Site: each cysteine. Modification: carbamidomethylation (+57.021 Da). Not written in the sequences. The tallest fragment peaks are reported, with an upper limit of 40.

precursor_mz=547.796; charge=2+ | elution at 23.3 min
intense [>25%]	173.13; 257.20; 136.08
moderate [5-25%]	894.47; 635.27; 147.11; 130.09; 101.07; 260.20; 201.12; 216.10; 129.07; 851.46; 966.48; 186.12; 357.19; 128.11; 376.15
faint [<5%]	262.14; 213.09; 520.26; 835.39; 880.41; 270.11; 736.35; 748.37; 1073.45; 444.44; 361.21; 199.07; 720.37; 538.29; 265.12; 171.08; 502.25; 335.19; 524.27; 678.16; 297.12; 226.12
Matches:
1. TVGGGGKYDLK - 0.99
Mods: none; Elemental formula: C48H79N13O16; Intensity explained: 54%; Bonds covered: 5 of 10; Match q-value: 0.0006
Matched peaks:
- y1, 147.11
- y2, 260.20
- y4, 538.29
- y9, 894.47
- b2, 201.12
- b8, 720.37
- b9, 835.39
- y1-17, 130.09
- a2, 173.13
- GK internal, 186.12
- Imm-Y, 136.08

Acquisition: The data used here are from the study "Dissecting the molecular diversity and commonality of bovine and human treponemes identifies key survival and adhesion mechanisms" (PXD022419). Experimental condition: material: cell pellet. Enzymatic digestion was performed using trypsin. Spectra were acquired on Q Exactive.